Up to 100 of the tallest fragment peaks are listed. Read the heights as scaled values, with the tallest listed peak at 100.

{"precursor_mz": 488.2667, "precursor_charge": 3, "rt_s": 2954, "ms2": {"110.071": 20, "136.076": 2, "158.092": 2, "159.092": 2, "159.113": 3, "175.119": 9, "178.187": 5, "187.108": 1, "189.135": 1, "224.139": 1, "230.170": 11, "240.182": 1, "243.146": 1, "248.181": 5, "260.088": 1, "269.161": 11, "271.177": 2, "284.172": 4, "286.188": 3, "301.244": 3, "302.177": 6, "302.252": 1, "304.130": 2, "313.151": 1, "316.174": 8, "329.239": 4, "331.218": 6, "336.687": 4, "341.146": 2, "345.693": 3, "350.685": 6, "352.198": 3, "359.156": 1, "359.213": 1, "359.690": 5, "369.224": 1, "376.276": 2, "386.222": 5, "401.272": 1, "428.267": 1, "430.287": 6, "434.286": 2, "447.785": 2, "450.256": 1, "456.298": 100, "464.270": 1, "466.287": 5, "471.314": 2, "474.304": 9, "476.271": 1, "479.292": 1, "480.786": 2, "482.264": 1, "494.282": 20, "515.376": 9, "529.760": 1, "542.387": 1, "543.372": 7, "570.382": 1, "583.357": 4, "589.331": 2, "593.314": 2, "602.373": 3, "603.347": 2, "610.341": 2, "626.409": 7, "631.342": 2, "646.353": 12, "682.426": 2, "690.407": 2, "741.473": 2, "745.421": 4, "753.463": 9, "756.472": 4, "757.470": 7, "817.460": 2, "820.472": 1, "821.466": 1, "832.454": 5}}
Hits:
1) [+229.1629]-TYHSVGDSVLR	99%
Formula: C61[13C]4H104N17[15N]O20
Error: +0.3 ppm
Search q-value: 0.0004
From protein: Cation-independent mannose-6-phosphate receptor (IGF2R, P11717)
Protein positions: 92-102
Protein's organism: Homo sapiens
Order not shown by the fragments: S8-L10
Fragment annotation: y4-H2O at 456.298, b2 at 494.282, immonium H at 110.071, y6 at 646.353, intact tag at 230.170, y4 at 474.304, y1 at 175.119, b3(2+) at 316.174, b1 at 331.218, b4-H2O(2+) at 350.685, y8 at 832.454, b4(2+) at 359.690, a2 at 466.287, y7 at 745.421, internal SV-CO at 159.113, y2-NH3 at 271.177, b3 at 631.342, immonium Y at 136.076, y1-NH3 at 158.092, y5 at 589.331, a3 at 603.347, b2-H2O at 476.271, p-H2O(3+) at 482.264, b8-H2O(2+) at 529.760, internal SVGD at 359.156, internal GDS at 260.088, internal SV at 187.108

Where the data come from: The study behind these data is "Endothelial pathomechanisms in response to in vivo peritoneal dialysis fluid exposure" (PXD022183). Species sampled: Homo sapiens. Proteolysis was carried out with trypsin. Measured on Q Exactive (HCD).